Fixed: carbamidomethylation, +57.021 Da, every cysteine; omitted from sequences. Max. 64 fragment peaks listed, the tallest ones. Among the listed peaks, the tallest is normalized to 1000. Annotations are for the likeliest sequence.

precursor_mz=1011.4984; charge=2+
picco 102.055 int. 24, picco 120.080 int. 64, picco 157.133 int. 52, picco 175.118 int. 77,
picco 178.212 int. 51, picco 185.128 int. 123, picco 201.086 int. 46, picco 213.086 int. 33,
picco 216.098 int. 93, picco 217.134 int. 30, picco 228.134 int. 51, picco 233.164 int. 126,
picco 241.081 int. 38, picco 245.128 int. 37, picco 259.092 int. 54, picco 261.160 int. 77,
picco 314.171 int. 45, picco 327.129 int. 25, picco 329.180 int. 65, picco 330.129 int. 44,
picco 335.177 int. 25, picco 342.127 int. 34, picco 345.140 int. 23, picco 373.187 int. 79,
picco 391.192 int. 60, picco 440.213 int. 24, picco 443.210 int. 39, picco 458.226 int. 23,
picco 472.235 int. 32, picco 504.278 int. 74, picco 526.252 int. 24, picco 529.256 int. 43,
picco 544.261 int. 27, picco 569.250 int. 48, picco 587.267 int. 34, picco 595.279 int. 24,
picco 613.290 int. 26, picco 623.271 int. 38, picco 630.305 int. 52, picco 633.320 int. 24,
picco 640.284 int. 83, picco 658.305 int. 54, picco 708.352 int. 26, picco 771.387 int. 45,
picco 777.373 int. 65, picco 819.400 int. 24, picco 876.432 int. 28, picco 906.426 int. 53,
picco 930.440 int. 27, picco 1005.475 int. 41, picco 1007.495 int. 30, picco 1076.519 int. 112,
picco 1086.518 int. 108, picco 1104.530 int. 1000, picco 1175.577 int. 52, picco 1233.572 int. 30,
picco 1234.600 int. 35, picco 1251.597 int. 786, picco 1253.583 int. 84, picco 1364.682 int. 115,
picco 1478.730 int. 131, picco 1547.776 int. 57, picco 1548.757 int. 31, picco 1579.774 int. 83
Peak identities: 175.118 y1+ +R | 391.192 y3+ +SE | 504.278 y4+ +L | 633.320 y5+ +E | 819.400 y6+ +W | 906.426 y7+ +S | 1104.530 y9+ +PT | 1251.597 y10+ +F | 1364.682 y11+ +I | 1478.730 y12+ +N | 1579.774 y13+ +T | 185.128 b2+ +LA | 314.171 b3+ +E | 443.210 b4+ +E | 544.261 b5+ +T | 658.305 b6+ +N | 771.387 b7+ +I | 373.187 y3-H2O+ | 1086.518 y9-H2O+ | 526.252 b5-H2O+ | 157.133 a2+ | 630.305 a6+ | 201.086 internal AE | 216.098 internal TN | 217.134 internal FP-CO | 228.134 internal NI | 233.164 internal IF-CO | 241.081 internal EE-H2O | 245.128 internal FP | 259.092 internal EE | 261.160 internal IF | 327.129 internal ETN-H2O | 329.180 internal TNI | 330.129 internal AEE | 345.140 internal ETN | 458.226 internal ETNI | 102.055 E immonium | 120.080 F immonium
Best match: LAEETNIFPTSWELSER 99%
PTMs: none | Formula: C90H136N22O31 | Explained intensity: 78% | Backbone bonds with an ion: 13 of 16 | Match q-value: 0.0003 | Order not shown by the fragments: L1-A2, P9-T10, S15-E16

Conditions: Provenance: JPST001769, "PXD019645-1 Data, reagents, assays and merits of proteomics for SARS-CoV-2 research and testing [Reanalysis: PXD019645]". Peptides were generated by digestion with trypsin. Spectra from Orbitrap Fusion Lumos.